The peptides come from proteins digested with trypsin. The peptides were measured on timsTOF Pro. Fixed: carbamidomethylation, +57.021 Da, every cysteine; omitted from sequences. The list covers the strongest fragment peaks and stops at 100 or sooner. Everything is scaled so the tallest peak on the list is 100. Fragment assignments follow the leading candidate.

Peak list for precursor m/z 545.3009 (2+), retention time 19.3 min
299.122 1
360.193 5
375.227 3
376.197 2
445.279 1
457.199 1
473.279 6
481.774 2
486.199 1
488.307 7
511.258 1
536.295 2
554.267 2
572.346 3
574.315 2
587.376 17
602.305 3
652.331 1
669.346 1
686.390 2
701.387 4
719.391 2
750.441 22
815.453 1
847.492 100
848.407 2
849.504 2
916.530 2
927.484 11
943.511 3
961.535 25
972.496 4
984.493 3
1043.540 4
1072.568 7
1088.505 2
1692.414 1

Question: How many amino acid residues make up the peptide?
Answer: 10 residues.

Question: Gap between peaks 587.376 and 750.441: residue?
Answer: A gap of 163.065 fits tyrosine (Y), residue mass 163.063.

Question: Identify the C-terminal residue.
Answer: That is lysine (K).

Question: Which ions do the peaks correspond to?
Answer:
* 375.227 = y3
* 488.307 = y4
* 587.376 = y5
* 750.441 = y6
* 847.492 = y7
* 961.535 = y8
* 486.199 = b5-NH3
* 536.295 = prec-H2O²⁺
* 360.193 = int(PYV)
* 473.279 = int(PYVI)
* 572.346 = int(PYVIV)
* 701.387 = int(PYVIVE)

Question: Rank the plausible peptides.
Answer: GANPYVIVEK, 99%

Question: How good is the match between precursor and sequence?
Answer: From the calculated m/z, 545.3006, an error of +0.6 ppm follows.

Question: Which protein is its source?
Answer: Uncharacterized protein (AM587_10004340, A0A0W8CW84), residues 1074 to 1083; number of other genes with the same peptide: 3.

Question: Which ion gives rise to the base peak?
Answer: m/z 847.492 = y7; the last 7 residues (PYVIVEK), charge 1+.